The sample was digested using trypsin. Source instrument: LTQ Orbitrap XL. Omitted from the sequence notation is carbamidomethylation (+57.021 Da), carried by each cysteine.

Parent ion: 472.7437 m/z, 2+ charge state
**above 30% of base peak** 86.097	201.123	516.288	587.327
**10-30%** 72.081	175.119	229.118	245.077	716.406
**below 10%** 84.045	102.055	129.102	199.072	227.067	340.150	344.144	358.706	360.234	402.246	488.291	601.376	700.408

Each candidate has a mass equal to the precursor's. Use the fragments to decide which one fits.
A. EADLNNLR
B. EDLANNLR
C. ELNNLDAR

B, EDLANNLR. How many b and y ions does each candidate match? 3 for A, 6 for B and 1 for C.

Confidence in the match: 99%
Annotation: 86.097 immonium L/I, 201.123 int DL-CO, 587.327 y5, 516.288 y4, 175.119 y1, 229.118 int DL, 245.077 b2, 700.408 y6, 340.150 b3-H2O, 102.055 a1, 84.045 immonium E-H2O, 227.067 b2-H2O, 402.246 y3